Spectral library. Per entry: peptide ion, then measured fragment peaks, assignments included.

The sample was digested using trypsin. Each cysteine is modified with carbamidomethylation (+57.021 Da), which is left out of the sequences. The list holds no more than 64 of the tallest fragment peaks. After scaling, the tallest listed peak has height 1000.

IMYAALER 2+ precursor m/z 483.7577
104.053;43 "imm M"
110.071;25
112.087;11 "imm R-NH3"
120.081;79
124.112;33
129.102;89
130.086;45
136.076;162 "imm Y"
141.102;53
147.113;54
158.092;13 "y1-NH3"
159.092;26
159.112;30
169.097;18
169.133;606
172.115;22
173.128;27
175.119;197 "y1"
187.107;27
197.128;47
201.123;11
207.112;56 "internal YA-CO"
214.556;84
215.138;38 "internal LE-CO"
217.136;595 "a2"
219.149;29
228.105;24
235.107;51 "internal YA"
243.133;21 "internal LE"
245.131;131 "b2"
256.166;14 "internal AAL"
258.144;10
267.116;42
269.123;29
287.134;39 "y2-NH3"
304.162;26 "y2"
306.144;63 "internal YAA"
333.191;26
366.147;27 "internal MYA"
388.187;11
391.234;11
400.218;33 "y3-NH3"
408.194;11 "b3"
416.702;104
417.143;26
417.245;47 "y3"
419.228;10 "internal YAAL"
448.701;102
461.720;12
471.255;24 "y4-NH3"
480.259;25
488.281;178 "y4"
511.256;21
522.313;12
559.318;307 "y5"
647.311;11
705.354;41 "y6-NH3"
722.381;1000 "y6"
735.344;88
775.371;43
799.342;77
832.394;22
853.421;296 "y7"
922.430;12
Confidence in the match: firm

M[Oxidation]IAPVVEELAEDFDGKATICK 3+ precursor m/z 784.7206
104.259;69
120.081;299 "imm F"
129.102;303 "y1-H2O"
136.075;505
141.102;71 "internal AP-CO"
147.113;90 "y1"
157.133;71
169.097;70 "internal AP"
169.133;366
197.128;286 "b2-CH4SO"
201.123;74 "internal VE-CO"
214.327;557
214.340;629
215.139;99 "internal TI"
219.112;92
227.174;103
229.117;86 "internal VE"
233.131;1000 "a2"
240.133;125
261.126;713 "b2"
267.115;80
268.165;282 "b3-CH4SO"
295.110;133
296.196;243 "internal PVV"
307.143;378 "y2"
332.162;771 "b3"
408.194;87
520.267;77 "y9²⁺"
521.275;84 "y4"
554.277;152 "internal PVVEE"
616.304;295
667.367;150 "internal PVVEEL"
672.431;89
777.425;104 "y7"
912.940;106 "y16²⁺"
917.998;146
1010.993;424 "y18²⁺"
1046.516;111 "y19²⁺"
1047.013;247 "y19²⁺ 13C"
1154.545;99 "y10"
1283.578;117 "y11"
1354.627;295 "y12"
Confidence in the match: firm

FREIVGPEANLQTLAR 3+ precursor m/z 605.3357
115.087;62
120.081;328 "imm F"
129.102;199
136.075;130
143.081;216
147.112;49
155.081;123 "internal GP"
175.118;261 "y1"
183.149;158
185.164;53
186.087;39 "internal AN"
187.107;175
199.107;42 "internal PE-CO"
200.139;55
211.144;139
214.330;509
227.102;62 "internal PE"
243.132;39 "internal EI"
246.155;152 "y2"
258.108;1000
258.142;37
284.124;148 "internal GPE"
303.349;87
310.211;55
329.181;346
337.701;40
355.161;43 "internal GPEA"
357.176;47
359.240;108 "y3"
372.223;150
381.252;41
409.280;62
427.278;135
433.220;52 "b3"
443.260;40 "y4-NH3"
445.276;147
460.286;521 "y4"
480.317;286
500.262;40 "b9²⁺"
514.297;127
518.308;51 "a4"
539.319;46
546.303;137 "b4"
570.335;54 "y5-H2O"
571.319;154 "y5-NH3"
588.344;545 "y5"
593.401;64
613.365;143
613.827;41 "b11²⁺"
617.377;168 "a5"
643.411;169
645.371;403 "b5"
701.430;307 "y6"
702.387;598 "b6"
726.448;125
815.469;252 "y7"
853.548;743
869.480;60 "y8-NH3"
886.507;195 "y8"
928.485;366 "b8"
981.508;42 "b9-H2O"
998.517;124 "y9-NH3"
999.521;185 "b9"
1113.570;230 "b10"
Confidence in the match: firm